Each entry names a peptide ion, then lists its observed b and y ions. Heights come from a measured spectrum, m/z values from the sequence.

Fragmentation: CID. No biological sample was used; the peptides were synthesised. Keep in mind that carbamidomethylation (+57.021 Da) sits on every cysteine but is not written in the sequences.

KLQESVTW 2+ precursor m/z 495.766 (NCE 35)
(205.097 39) (y1)
(242.186 2) (b2)
(306.145 60) (y2)
(343.198 1) (b6++)
(370.245 11) (b3)
(393.721 3) (b7++)
(405.213 5) (y3)
(499.287 1) (b4)
(586.320 7) (b5)
(621.288 12) (y5)
(685.388 67) (b6)
(749.346 4) (y6)
(786.436 100) (b7)
(862.430 1) (y7)

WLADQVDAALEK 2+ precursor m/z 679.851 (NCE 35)
(276.155 3) (y2)
(300.171 18) (b2)
(371.208 7) (b3)
(373.208 1) (y7++)
(389.239 6) (y3)
(437.237 1) (y8++)
(460.277 6) (y4)
(486.235 7) (b4)
(530.269 2) (y10++)
(531.314 10) (y5)
(614.293 5) (b5)
(646.341 25) (y6)
(713.362 5) (b6)
(745.409 23) (y7)
(828.389 4) (b7)
(873.468 17) (y8)
(899.426 2) (b8)
(970.463 4) (b9)
(988.495 30) (y9)
(1059.532 100) (y10)
(1083.547 3) (b10)
(1172.616 5) (y11)
(1212.589 4) (b11)

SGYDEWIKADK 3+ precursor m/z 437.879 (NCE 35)
(145.061 4) (b2)
(147.113 1) (y1)
(167.092 1) (y3++)
(231.140 1) (y4++)
(262.140 1) (y2)
(287.682 1) (y5++)
(308.124 2) (b3)
(333.177 1) (y3)
(380.721 3) (y6++)
(423.151 2) (b4)
(445.243 3) (y7++)
(461.272 1) (y4)
(490.230 1) (b8++)
(502.756 23) (y8++)
(552.194 1) (b5)
(574.356 1) (y5)
(583.262 3) (b10++)
(584.288 100) (y9++)
(612.798 33) (y10++)
(738.273 1) (b6)
(760.435 1) (y6)
(851.357 1) (b7)
(889.478 1) (y7)
(979.452 1) (b8)
(1004.505 1) (y8)
(1050.489 1) (b9)

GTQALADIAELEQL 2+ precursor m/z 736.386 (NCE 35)
(260.160 22) (y2)
(287.135 4) (b3)
(358.172 9) (b4)
(389.203 24) (y3)
(471.256 39) (b5)
(502.287 50) (y4)
(542.293 61) (b6)
(631.330 66) (y5)
(657.320 46) (b7)
(702.367 100) (y6)
(770.404 76) (b8)
(815.451 35) (y7)
(841.441 71) (b9)
(930.478 99) (y8)
(970.484 67) (b10)
(1001.515 67) (y9)
(1083.568 75) (b11)
(1114.599 19) (y10)
(1185.636 8) (y11)
(1212.611 76) (b12)
(1340.669 7) (b13)

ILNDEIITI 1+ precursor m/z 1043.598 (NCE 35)
(341.218 2) (b3)
(346.234 1) (y3)
(456.245 6) (b4)
(459.318 1) (y4)
(585.288 34) (b5)
(588.360 1) (y5)
(698.372 100) (b6)
(703.387 1) (y6)
(811.456 89) (b7)
(817.430 2) (y7)
(912.504 54) (b8)
(930.514 2) (y8)